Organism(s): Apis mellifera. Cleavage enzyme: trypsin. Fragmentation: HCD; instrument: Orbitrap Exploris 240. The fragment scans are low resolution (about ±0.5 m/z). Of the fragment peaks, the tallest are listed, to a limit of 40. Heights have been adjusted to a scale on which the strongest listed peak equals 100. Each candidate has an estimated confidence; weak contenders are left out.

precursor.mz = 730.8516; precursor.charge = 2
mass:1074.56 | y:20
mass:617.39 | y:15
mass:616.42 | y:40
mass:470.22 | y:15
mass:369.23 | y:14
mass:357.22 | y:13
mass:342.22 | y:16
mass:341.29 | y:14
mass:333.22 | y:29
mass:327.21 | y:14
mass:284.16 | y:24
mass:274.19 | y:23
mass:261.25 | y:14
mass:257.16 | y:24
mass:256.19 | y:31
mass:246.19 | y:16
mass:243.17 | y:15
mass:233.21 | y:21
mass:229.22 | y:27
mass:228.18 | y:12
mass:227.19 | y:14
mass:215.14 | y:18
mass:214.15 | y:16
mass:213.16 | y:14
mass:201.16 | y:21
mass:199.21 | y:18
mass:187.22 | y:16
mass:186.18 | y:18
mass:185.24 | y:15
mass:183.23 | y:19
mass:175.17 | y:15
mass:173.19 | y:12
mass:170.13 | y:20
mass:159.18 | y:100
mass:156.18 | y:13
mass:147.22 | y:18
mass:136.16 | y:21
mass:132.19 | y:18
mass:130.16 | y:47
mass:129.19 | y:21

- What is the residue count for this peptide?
  Peptide length = 11 residues.

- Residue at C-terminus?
  Residue: lysine (K).

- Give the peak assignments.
  147.22 → y1 +K
333.22 → y2 +W
616.42 → y4 +PW
1074.56 → y8
274.19 → b2 +WS
617.39 → b5 +ITE
129.19 → y1-H2O
130.16 → y1-NH3
256.19 → b2-H2O
369.23 → b3-H2O
470.22 → b4-H2O
246.19 → a2

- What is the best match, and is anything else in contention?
  WSITENNPWWK (almost certain, 99%)

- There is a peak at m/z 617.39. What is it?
  It is b5 at m/z 617.39: the first 5 residues (WSITE), charge 1+.

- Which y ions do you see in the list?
  y1, y2, y4 and y8.

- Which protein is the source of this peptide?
  2-hydroxyacyl-CoA lyase (LOC552738, A0A7M6UX09), residues 329 to 339.

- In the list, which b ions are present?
  b2 and b5.